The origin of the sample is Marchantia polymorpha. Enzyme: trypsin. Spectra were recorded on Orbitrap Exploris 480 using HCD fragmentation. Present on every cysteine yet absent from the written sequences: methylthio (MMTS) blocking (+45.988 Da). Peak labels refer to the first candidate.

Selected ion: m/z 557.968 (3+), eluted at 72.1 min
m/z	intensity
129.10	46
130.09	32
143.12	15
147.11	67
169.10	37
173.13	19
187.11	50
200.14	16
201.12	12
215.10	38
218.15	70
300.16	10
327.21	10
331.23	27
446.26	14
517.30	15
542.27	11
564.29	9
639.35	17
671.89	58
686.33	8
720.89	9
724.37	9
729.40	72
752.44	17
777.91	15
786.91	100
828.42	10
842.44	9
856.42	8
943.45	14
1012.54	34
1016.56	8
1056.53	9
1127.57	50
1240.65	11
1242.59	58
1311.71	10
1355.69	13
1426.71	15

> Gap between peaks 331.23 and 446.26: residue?
A gap of 115.03 fits aspartate (D), residue mass 115.03.

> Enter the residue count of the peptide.
The peptide has 16 residues.

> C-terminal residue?
Lysine, i.e. K.

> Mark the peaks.
147.11: y1 +K | 218.15: y2 +A | 331.23: y3 +L | 446.26: y4 +D | 517.30: y5 +A | 1016.56: y10 | 671.89: y13++ +GIR | 729.40: y14++ +D | 786.91: y15++ +D | 215.10: b2 +VD | 129.10: y1-H2O | 130.09: y1-NH3 | 200.14: y2-H2O | 201.12: y2-NH3 | 777.91: y15-H2O++ | 187.11: a2 | 300.16: int(PTT) | 327.21: int(GIR)

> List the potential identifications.
1. VDDGIRPTTSLADLAK - firm

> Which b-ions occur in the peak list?
b2.

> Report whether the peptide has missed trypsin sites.
No missed sites.

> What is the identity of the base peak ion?
m/z 786.91 is identified as y15++, representing the last 15 residues (DDGIRPTTSLADLAK), charge 2+.